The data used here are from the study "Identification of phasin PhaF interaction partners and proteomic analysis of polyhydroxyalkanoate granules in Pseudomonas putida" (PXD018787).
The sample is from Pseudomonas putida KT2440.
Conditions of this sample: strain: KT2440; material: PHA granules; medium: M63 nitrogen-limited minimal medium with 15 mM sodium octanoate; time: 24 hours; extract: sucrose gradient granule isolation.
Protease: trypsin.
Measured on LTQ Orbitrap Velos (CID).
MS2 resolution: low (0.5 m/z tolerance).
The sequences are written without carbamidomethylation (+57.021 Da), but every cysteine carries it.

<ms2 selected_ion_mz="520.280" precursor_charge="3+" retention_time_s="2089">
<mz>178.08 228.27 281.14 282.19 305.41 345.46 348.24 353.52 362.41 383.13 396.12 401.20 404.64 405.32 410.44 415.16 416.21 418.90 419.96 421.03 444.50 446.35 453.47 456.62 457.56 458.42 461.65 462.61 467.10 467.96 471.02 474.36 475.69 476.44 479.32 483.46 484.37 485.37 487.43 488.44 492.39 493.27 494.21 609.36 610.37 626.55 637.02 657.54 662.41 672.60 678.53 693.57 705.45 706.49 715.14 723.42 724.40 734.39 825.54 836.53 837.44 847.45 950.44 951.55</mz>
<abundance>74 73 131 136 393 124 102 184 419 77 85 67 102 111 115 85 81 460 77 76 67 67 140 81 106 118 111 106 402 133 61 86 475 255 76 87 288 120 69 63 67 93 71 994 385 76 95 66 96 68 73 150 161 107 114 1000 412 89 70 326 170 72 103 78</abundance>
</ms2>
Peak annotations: 723.42 y_7 or b_7, 609.36 y_6, 475.69 b_9^2 or y_9^2, 418.90 y_8^2 or b_8^2, 362.41 y_7^2 or b_7^2, 305.41 y_6^2, 836.53 y_8 or b_8, 705.45 b_7-H2O, 282.19 b_3, 950.44 b_9, 415.16 y_4, 951.55 b_9 M+1
Assignment: SGHIQSIINPPGNPK (prob. 50%); SGHIQSILNPPGNPK (prob. 50%)